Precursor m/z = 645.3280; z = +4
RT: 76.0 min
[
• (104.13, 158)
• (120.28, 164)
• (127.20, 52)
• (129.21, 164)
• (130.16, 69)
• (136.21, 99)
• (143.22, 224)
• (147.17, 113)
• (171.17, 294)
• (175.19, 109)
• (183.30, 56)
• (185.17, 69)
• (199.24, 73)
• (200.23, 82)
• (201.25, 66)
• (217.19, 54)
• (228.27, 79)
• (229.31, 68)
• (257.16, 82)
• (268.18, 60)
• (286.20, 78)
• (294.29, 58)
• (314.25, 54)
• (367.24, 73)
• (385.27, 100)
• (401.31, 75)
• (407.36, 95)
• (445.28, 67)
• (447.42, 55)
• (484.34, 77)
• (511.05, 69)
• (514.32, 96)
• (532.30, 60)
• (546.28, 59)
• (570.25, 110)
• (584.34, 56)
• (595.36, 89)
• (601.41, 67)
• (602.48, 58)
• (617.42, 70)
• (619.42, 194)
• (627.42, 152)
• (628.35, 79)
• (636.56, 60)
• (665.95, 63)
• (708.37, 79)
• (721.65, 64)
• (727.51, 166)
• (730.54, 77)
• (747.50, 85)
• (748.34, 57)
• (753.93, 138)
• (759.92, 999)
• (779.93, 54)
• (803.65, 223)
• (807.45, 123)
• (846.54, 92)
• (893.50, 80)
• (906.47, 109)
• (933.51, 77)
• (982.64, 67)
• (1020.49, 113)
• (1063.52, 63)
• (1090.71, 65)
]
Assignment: VAMPSEYNKVEYFSSVKPDLFK [secure, 99%]
Modified residues: none
Formula: C120H180N26O35S
Explained intensity: 54%
Bonds covered: 14 of 21
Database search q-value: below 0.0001
Observed mass: 2577.283 Da
Stretches of unproven order: V1-A2, S5-E6, Y7-K9, V10-E11, F13-S14, P18-D19
Marked peaks:
imm. M	104.13
imm. F	120.28
y1-H2O	129.21
imm. Y	136.21
a2	143.22
y1	147.17
b2	171.17
b4 2+	200.23
y2	294.29
y3	407.36
y10 2+	584.34
y5-H2O	601.41
y5	619.42
y11 2+	665.95
y18 3+	727.51
y6	747.50
y19 3+	759.92
y20 3+	803.65
y7	846.54
y8	933.51
y16 2+	982.64
b9	1020.49
y18 2+	1090.71

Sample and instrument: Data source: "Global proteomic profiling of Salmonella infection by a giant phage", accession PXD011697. The sample was sourced from Salmonella phage SPN3US. Sample details: material: cells; medium: M9CA medium with glucose. Digestion protease: trypsin. Instrument of acquisition: Orbitrap Fusion Lumos. Low-resolution MS/MS; allow 0.5 m/z on fragment masses.